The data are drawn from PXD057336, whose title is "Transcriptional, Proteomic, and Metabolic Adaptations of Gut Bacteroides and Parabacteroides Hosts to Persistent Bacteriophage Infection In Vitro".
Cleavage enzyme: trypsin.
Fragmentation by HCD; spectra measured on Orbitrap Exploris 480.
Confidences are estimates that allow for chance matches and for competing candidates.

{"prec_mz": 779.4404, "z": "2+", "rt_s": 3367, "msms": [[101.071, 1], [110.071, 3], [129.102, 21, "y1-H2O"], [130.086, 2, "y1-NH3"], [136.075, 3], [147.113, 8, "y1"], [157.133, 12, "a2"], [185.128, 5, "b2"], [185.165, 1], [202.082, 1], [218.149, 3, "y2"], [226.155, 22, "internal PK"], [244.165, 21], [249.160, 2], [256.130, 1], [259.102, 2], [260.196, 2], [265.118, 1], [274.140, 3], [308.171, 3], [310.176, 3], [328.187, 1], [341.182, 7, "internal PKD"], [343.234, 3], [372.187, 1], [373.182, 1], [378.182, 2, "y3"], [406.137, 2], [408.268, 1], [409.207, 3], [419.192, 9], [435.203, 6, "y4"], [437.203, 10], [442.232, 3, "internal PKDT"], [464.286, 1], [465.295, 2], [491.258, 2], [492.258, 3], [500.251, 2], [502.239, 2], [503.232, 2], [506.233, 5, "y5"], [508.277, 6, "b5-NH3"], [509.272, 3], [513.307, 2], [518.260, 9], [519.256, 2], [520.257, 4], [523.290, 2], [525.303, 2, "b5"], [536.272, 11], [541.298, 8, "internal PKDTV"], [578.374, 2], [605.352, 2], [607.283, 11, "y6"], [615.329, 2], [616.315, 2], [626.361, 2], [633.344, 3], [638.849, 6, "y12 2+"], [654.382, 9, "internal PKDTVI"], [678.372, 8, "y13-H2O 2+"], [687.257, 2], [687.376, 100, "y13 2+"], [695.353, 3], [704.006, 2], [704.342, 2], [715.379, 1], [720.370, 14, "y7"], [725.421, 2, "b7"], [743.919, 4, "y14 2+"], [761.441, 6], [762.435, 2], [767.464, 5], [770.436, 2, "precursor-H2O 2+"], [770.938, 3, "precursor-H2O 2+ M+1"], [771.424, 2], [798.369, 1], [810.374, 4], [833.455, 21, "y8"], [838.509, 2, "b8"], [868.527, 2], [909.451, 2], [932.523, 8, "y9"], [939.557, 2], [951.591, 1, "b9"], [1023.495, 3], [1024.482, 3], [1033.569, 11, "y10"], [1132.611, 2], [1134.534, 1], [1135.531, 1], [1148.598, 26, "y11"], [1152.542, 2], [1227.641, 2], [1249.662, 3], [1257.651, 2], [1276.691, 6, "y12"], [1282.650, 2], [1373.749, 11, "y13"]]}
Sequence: ALPKDTVILTAGC[Carbamidomethyl]AK (confidence 99%)
Mods: carbamidomethylation on C13; Chemical formula: C68H120N18O21S; Theoretical neutral mass: 1556.8596 Da; Precursor error: +4.3 ppm; Neutral mass: 1556.866 Da; Order not fixed by the main ion series: none